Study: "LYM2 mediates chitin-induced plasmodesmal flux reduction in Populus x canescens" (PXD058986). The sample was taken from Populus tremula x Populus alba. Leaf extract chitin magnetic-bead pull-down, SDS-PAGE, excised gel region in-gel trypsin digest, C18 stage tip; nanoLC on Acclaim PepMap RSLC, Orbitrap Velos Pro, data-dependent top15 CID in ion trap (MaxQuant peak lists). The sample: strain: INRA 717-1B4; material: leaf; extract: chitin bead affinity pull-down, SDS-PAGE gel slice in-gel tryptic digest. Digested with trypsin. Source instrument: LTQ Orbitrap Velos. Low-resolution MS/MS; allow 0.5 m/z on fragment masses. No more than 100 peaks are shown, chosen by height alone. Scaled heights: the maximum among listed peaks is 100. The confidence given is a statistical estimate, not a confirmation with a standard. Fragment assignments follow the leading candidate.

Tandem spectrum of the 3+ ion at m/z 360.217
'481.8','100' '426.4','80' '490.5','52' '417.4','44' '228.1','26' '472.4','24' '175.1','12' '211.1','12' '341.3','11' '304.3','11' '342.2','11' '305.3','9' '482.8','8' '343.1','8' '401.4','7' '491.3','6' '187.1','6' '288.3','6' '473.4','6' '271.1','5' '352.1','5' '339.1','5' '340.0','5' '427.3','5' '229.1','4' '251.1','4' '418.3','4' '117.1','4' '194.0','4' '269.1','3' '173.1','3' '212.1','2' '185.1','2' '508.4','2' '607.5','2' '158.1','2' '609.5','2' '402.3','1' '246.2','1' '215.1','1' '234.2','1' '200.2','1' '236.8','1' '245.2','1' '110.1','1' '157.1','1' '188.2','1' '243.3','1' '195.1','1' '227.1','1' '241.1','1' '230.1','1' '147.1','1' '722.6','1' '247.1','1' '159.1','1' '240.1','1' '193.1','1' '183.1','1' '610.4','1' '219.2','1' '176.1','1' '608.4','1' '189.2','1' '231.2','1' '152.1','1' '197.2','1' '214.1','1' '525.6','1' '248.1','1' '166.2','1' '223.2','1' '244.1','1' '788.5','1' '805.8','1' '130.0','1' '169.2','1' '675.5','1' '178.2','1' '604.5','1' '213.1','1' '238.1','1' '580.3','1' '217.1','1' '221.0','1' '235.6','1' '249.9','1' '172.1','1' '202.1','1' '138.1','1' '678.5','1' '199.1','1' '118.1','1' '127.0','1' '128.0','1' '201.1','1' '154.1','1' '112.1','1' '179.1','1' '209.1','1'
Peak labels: 426.4 is y7++ | 490.5 is y8++ | 417.4 is y7-H2O++ | 228.1 is b2 | 472.4 is y4 | 175.1 is y1 | 211.1 is b2-NH3 | 304.3 is b5++ | 401.4 is y3 | 288.3 is y2 | 473.4 is y4 13C | 402.3 is y3 13C
Candidate: VQELHALLR (high)
Modifications: none
Formula: C48H83N15O13
Theoretical neutral mass: 1077.6295 Da
Intensity explained: 52%
Bond coverage: 6 of 8
Precursor neutral mass: 1077.629 Da
Order not shown by the fragments: E3-H5